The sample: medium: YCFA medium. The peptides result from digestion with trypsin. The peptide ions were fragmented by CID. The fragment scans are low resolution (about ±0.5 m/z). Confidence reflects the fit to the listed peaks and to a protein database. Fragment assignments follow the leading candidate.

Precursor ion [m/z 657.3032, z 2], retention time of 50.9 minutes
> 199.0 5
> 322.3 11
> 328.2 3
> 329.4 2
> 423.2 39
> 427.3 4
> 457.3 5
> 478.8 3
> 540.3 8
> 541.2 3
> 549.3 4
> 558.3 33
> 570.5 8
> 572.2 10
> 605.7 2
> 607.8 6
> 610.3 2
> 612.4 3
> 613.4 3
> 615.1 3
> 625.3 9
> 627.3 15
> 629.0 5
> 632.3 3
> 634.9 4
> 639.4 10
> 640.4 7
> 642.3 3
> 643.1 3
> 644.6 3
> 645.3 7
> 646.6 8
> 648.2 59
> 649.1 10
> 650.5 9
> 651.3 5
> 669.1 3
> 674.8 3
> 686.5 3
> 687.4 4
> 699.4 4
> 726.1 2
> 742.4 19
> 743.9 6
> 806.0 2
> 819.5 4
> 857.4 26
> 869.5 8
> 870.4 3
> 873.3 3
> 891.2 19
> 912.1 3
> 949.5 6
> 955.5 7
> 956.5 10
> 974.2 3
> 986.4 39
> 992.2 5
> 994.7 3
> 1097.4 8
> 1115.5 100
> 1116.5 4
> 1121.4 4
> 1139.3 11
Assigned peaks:
* 1115.5 = y9
* 648.2 = precursor-H2O^2
* 423.2 = y3
* 986.4 = y8
* 558.3 = y9^2
* 857.4 = y7
* 891.2 = b8
* 742.4 = y6
* 627.3 = y5
* 1139.3 = b10
* 322.3 = y2
* 572.2 = b5
* 570.5 = y4
* 1097.4 = y9-H2O
* 199.0 = b2
* 457.3 = b4
* 687.4 = b6
* 1116.5 = y9 M+1
* 1121.4 = b10-H2O
* 873.3 = b8-H2O
* 328.2 = b3
* 610.3 = y5-NH3
Top candidate: VVEEDDGFTFR
Posterior probability: 0.99
Modifications: none | Monoisotopic mass: 1312.5935 Da | Organism: Butyrivibrio fibrisolvens | Precursor neutral mass: 1312.592 Da | Order taken from the database: none